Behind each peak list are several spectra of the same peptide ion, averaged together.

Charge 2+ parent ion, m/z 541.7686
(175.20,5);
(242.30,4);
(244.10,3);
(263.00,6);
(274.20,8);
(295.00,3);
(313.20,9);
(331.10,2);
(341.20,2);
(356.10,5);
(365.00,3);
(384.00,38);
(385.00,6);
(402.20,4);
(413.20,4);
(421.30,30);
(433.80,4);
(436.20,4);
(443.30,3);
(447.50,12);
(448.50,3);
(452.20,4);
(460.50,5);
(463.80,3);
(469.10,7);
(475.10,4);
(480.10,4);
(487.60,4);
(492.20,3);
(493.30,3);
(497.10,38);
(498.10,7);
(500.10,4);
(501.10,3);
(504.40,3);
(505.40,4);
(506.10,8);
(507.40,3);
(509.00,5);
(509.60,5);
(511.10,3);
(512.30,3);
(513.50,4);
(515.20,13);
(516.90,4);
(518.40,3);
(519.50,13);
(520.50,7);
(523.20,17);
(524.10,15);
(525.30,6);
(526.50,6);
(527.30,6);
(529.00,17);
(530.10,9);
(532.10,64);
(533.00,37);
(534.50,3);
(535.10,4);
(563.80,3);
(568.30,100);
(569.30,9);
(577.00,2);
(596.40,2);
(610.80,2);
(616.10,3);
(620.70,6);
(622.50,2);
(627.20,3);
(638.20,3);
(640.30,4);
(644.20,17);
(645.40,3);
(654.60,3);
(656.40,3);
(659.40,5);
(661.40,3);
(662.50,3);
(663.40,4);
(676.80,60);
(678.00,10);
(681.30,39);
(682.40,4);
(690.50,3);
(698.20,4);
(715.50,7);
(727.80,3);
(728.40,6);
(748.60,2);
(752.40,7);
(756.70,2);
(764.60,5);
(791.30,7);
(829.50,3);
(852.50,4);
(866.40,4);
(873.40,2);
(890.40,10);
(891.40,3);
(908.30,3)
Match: ESNALFM[Oxidation]VR, 99%
Modifications: oxidation on M7
Share of listed intensity explained: 35%
Taxon: Schizosaccharomyces pombe
Order not shown by the fragments: E1-S2
Peak annotations: y1 at 175.20, y2 at 274.20, b3-H2O at 313.20, b3 at 331.10, b4 at 402.20, y3 at 421.30, b5-H2O at 497.10, b5 at 515.20, y4 at 568.30, y4 13C at 569.30, b6-H2O at 644.20, y5 at 681.30, y5 13C at 682.40, y6 at 752.40, b7-H2O at 791.30, y7 at 866.40, b8-H2O at 890.40

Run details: In terms of species, the sample is from Schizosaccharomyces pombe. The spectra were recorded with CID fragmentation. Fragment tolerance: 0.5 m/z.